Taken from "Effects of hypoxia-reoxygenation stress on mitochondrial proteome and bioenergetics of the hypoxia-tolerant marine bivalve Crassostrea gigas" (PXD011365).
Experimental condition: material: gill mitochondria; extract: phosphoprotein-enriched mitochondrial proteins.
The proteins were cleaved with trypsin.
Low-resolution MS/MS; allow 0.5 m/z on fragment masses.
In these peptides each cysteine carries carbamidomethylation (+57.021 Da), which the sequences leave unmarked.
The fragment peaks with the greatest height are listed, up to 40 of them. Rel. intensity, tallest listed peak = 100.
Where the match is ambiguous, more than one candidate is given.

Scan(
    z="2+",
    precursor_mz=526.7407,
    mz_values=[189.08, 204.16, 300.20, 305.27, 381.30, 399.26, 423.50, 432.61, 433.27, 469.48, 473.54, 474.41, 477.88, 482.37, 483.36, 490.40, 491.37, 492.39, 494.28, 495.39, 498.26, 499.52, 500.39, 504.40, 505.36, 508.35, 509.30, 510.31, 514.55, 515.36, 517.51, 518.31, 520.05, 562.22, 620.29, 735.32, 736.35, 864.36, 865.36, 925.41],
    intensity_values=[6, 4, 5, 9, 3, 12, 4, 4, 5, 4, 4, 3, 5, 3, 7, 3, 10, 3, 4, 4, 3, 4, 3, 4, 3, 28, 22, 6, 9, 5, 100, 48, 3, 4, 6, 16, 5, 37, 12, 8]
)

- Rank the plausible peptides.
  STEDESVTGK
Match confidence: 0.99
Not ruled out: none found

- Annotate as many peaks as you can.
  b2 189.08; y2 204.16; b3-H2O 300.20; y3 305.27; y9++ 483.36; y5 491.37; y5 isotope 492.39; precursor-H2O++ 517.51; b5 562.22; y6 620.29; y7 735.32; y7 isotope 736.35; y8 864.36; y8 isotope 865.36

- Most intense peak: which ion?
  m/z 517.51 is precursor-H2O++: the whole peptide after loss of water.

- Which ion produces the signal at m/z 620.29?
  mz=620.29; ion=y6; description=the last 6 residues (ESVTGK), charge 1+